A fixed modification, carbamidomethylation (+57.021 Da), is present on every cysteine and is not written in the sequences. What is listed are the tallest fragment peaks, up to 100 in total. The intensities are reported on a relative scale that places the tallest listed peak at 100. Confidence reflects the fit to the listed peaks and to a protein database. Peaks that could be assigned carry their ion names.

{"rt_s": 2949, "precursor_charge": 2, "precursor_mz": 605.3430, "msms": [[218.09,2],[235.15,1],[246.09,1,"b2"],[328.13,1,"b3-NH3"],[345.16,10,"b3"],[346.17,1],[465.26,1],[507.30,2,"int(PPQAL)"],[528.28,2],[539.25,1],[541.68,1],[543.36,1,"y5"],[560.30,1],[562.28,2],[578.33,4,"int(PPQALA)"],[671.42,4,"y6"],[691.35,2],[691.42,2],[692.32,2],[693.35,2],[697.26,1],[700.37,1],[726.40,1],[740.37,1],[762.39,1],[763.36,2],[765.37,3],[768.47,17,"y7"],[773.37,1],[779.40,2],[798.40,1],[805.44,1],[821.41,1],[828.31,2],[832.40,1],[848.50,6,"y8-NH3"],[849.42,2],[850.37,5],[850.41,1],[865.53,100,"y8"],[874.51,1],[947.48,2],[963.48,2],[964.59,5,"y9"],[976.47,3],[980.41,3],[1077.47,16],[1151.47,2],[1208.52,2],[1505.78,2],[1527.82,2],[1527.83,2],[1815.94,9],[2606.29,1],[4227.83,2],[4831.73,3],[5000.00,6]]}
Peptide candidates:
#1 NMVPPQALAIR, probability 99%
Molecular formula: C53H92N16O14S; Monoisotopic mass: 1208.6700 Da; Bonds covered: 5 of 10; Residues the ladder does not order: N1-M2, A7-R11
Further peaks fit a co-eluting peptide: MPECYFFSK, 2+, precursor 604.76. Ions: 528.28 is y4, 691.35 is y5, 980.41 is y7, 1077.47 is y8

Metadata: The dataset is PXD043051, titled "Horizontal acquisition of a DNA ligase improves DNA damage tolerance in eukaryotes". Species: Adineta vaga. The sample: material: whole animal soluble protein extract. Digested with trypsin. Analysis was carried out on timsTOF Pro.